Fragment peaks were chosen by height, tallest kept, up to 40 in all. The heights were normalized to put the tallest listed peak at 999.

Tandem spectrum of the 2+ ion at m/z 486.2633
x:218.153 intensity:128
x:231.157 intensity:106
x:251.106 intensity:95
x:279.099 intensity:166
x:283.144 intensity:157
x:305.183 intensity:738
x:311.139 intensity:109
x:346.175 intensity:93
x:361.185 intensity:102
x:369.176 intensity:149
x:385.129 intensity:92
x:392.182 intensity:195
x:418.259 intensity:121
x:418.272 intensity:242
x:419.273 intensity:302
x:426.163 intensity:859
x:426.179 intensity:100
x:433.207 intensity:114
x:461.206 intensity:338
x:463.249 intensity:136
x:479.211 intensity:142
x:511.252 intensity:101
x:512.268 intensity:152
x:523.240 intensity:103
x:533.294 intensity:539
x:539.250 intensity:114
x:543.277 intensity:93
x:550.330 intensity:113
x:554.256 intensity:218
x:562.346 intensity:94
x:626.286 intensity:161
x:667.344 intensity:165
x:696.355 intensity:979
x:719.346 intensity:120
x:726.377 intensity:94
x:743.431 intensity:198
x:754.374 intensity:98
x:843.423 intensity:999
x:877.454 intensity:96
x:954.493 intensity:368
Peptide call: KFYDLSAK, 99%
Mods: none | Elemental formula: C46H70N10O13 | Calculated monoisotopic mass: 970.5124 Da | Mass error: -0.3 ppm | Matched intensity: 66% | Bond coverage: 6 of 7 | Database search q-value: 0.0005 | Stretches of unproven order: A7-K8
Marked peaks:
x:218.153 intensity:128 annotation:y2
x:231.157 intensity:106 annotation:unassigned
x:251.106 intensity:95 annotation:unassigned
x:279.099 intensity:166 annotation:int YD
x:283.144 intensity:157 annotation:int FY-28
x:305.183 intensity:738 annotation:y3
x:311.139 intensity:109 annotation:int FY
x:346.175 intensity:93 annotation:unassigned
x:361.185 intensity:102 annotation:unassigned
x:369.176 intensity:149 annotation:b6-17^2
x:385.129 intensity:92 annotation:unassigned
x:392.182 intensity:195 annotation:int YDL
x:418.259 intensity:121 annotation:unassigned
x:418.272 intensity:242 annotation:y4
x:419.273 intensity:302 annotation:unassigned
x:426.163 intensity:859 annotation:int FYD
x:426.179 intensity:100 annotation:unassigned
x:433.207 intensity:114 annotation:unassigned
x:461.206 intensity:338 annotation:unassigned
x:463.249 intensity:136 annotation:unassigned
x:479.211 intensity:142 annotation:int YDLS
x:511.252 intensity:101 annotation:unassigned
x:512.268 intensity:152 annotation:unassigned
x:523.240 intensity:103 annotation:unassigned
x:533.294 intensity:539 annotation:y5
x:539.250 intensity:114 annotation:int FYDL
x:543.277 intensity:93 annotation:unassigned
x:550.330 intensity:113 annotation:unassigned
x:554.256 intensity:218 annotation:b4
x:562.346 intensity:94 annotation:unassigned
x:626.286 intensity:161 annotation:unassigned
x:667.344 intensity:165 annotation:b5
x:696.355 intensity:979 annotation:y6
x:719.346 intensity:120 annotation:unassigned
x:726.377 intensity:94 annotation:a6
x:743.431 intensity:198 annotation:unassigned
x:754.374 intensity:98 annotation:b6
x:843.423 intensity:999 annotation:y7
x:877.454 intensity:96 annotation:unassigned
x:954.493 intensity:368 annotation:unassigned

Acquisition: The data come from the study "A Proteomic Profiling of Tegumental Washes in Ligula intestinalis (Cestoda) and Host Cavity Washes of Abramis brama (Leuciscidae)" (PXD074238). Recorded for this sample: extract: PBS wash with protease inhibitors. The proteins were cleaved with trypsin. Data acquired on timsTOF Pro.